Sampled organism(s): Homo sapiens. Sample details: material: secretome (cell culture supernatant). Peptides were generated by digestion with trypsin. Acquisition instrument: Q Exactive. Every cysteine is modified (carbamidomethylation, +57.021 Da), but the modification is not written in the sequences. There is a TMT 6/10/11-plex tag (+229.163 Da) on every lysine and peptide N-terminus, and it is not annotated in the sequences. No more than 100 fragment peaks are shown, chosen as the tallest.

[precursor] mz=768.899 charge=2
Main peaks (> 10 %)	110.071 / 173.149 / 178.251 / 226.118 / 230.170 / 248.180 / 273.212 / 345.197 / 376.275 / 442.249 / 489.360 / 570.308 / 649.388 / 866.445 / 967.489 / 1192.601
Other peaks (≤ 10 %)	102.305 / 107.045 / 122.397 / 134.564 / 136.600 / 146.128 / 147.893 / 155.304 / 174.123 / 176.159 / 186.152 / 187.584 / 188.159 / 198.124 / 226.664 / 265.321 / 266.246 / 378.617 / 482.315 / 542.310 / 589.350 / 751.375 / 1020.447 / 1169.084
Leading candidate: DPQTGCCLK
Posterior probability: 99%
Other candidates: none
Elemental formula: C58[13C]8H111N15[15N]2O20S2
Matched intensity: 60%
Cleavages seen: 7 of 8
Protein match: Spatacsin (SPG11, Q96JI7)
Residues: 2430-2438
Species: Homo sapiens
Assigned peaks: 376.275 is y1 | 489.360 is y2 | 649.388 is y3 | 866.445 is y5 | 967.489 is y6 | 1192.601 is y8 | 345.197 is b1 | 442.249 is b2 | 570.308 is b3 | 542.310 is a3 | 198.124 is int PQ-CO | 226.118 is int PQ | 230.170 is whole tag